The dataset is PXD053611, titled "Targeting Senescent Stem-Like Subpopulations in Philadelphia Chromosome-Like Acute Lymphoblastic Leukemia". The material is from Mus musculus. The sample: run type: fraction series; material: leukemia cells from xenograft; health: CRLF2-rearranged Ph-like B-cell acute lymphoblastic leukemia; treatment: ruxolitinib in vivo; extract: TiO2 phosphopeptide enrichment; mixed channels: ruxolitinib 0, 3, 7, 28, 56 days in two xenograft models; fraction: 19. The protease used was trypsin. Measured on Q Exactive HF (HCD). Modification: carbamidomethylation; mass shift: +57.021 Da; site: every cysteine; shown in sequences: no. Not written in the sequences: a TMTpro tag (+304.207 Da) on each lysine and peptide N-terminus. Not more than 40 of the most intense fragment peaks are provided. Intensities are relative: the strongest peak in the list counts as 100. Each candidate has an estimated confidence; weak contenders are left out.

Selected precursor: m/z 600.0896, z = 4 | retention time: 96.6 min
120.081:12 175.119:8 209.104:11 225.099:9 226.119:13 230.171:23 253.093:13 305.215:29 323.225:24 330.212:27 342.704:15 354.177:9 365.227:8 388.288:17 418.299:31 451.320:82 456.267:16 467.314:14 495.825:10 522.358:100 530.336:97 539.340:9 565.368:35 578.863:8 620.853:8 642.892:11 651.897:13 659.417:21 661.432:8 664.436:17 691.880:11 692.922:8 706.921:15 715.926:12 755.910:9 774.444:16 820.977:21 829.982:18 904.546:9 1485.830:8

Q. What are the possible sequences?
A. LFVIRGS(ph)PQQIDHAK
How sure: 99%

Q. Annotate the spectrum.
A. 120.081 is F immonium, 209.104 is int. HA, 225.099 is int. DH-CO, 226.119 is int. PQ, 253.093 is int. DH, 305.215 is intact tag, 330.212 is y3++, 354.177 is int. PQQ, 418.299 is b1+, 451.320 is y1+, 467.314 is b5++, 495.825 is b6++, 522.358 is y2+, 530.336 is b7-H3PO4++, 565.368 is b2+, 578.863 is b8-H3PO4++, 620.853 is y8++, 642.892 is b9-H3PO4++, 659.417 is y3+, 664.436 is b3+, 691.880 is b9++, 706.921 is b10-H3PO4++, 755.910 is b10++, 774.444 is y4+, 820.977 is b12-H3PO4++

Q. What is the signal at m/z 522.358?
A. Assignment for m/z 522.358: y2+, i.e. the last 2 residues (AK), charge 1+.

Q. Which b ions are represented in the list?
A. b1, b2, b3, b5, b6, b9 and b10.

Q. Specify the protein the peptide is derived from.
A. Far upstream element-binding protein 2 (Khsrp, Q3U0V1), residues 475 to 489.